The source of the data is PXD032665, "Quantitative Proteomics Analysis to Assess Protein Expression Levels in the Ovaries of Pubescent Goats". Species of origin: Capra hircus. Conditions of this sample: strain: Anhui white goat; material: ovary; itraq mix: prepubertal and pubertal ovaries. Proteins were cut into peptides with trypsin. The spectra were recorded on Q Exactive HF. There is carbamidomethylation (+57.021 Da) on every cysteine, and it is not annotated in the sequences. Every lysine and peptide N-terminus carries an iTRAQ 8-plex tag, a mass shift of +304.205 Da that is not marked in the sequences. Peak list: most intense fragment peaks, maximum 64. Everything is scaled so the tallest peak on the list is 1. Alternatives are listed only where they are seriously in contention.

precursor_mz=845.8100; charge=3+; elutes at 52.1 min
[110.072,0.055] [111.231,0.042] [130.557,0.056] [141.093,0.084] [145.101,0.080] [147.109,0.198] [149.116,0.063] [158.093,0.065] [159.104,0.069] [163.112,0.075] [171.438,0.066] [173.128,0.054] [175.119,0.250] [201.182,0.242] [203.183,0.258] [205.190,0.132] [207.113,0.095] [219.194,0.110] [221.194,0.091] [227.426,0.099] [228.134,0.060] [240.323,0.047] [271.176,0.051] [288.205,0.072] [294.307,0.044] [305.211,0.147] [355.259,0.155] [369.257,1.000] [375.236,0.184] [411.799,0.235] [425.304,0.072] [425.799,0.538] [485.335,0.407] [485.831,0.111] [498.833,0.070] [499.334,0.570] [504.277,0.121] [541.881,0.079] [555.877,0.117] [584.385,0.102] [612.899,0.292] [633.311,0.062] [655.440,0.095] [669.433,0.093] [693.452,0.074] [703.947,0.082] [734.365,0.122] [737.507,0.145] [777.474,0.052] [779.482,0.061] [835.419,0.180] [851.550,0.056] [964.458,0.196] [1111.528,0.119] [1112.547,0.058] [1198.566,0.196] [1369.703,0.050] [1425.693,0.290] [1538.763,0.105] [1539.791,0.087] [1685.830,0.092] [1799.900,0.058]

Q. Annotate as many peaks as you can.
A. y1 175.12 | y2 288.21 | y3 375.24 | y4 504.28 | y5 633.31 | y6 734.37 | y7 835.42 | y8 964.46 | y9 1111.53 | y10 1198.57 | y13 1425.69 | y14 1538.76 | y15 1685.83 | b1 737.51 | b1²⁺ 369.26 | b2²⁺ 425.80 | b3²⁺ 499.33 | b4²⁺ 555.88 | b5²⁺ 584.39 | b6²⁺ 612.90 | b7²⁺ 669.43 | y1-NH3 158.09 | y2-NH3 271.18 | b8-H2O²⁺ 703.95 | b9-H2O²⁺ 777.47 | int(IGG) 228.13 | whole tag 305.21

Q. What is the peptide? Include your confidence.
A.
- KLFIGGLSFETTEESLR [99%]

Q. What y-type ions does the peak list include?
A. y1, y2, y3, y4, y5, y6, y7, y8, y9, y10, y13, y14 and y15.

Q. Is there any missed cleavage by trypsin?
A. Uncut after K1; total 1.

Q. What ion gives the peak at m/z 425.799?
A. Assignment for m/z 425.799: b2²⁺, i.e. the first 2 residues (KL), charge 2+.

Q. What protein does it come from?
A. Heterogeneous nuclear ribonucleoproteins A2/B1 (A0A8C2NEF0), residues 22 to 38 (shared; other genes: 5).